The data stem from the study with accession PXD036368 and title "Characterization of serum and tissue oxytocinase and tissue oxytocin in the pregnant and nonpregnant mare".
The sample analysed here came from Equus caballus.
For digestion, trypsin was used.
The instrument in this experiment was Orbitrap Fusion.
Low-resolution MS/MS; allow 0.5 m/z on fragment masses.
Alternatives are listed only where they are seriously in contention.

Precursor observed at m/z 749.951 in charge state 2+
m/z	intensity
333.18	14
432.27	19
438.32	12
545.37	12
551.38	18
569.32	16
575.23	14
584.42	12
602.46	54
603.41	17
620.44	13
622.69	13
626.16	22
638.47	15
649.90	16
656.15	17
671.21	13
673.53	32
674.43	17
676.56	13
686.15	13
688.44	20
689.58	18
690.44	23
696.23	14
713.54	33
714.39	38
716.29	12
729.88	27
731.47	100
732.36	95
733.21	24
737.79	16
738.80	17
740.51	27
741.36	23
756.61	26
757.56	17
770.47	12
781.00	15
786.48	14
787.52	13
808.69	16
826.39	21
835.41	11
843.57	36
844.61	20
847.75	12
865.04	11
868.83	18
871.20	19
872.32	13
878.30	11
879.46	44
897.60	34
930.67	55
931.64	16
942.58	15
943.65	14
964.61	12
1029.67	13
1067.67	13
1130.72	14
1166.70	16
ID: VGVITVSGLAGLVSAR (0.99)
Modifications: none
Explained intensity: 36%
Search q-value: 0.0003
Neutral mass: 1497.887 Da
Peak annotations: y3 at 333.18 | y4 at 432.27 | y5 at 545.37 | y6 at 602.46 | y7 at 673.53 | y8 at 786.48 | y9 at 843.57 | y10 at 930.67 | y11 at 1029.67 | y12 at 1130.72 | y13^2 at 622.69 | b6 at 569.32 | b8 at 713.54 | b10 at 897.60 | b12 at 1067.67 | b13 at 1166.70 | y6-H2O at 584.42 | b6-H2O at 551.38 | b7-H2O at 638.47 | y6 iso1 at 603.41 | y7 iso1 at 674.43 | y9 iso1 at 844.61 | y10 iso1 at 931.64